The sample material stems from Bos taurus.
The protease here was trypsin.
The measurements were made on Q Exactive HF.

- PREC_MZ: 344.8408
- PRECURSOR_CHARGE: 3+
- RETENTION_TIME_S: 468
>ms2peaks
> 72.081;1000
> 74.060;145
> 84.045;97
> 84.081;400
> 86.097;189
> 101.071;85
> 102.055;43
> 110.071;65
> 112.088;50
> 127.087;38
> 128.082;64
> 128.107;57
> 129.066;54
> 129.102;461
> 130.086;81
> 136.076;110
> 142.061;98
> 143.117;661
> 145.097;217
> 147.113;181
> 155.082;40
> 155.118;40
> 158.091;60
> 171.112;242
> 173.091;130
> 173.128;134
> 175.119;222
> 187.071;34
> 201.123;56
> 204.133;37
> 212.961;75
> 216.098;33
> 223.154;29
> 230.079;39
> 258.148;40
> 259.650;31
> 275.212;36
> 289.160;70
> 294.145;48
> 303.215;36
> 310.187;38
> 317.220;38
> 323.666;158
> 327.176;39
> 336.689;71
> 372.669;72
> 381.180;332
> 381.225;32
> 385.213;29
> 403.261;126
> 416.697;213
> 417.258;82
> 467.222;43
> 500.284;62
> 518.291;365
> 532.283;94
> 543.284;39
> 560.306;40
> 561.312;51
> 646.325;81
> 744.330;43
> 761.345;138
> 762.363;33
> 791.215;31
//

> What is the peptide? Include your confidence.
VTAN(+0.98)NDKNR
Confidence: 0.99

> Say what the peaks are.
V immonium	72.081
K-NH3 immonium	84.081
y6²⁺	381.180
y1	175.119
y7²⁺	416.697
y5²⁺	323.666
T immonium	74.060
y6	761.345
a2	173.128
y4	532.283
y3	417.258
y5	646.325
y6-NH3²⁺	372.669
y2	289.160
y1-NH3	158.091
b2	201.123
R-NH3 immonium	112.088
y6-NH3	744.330
y8²⁺	467.222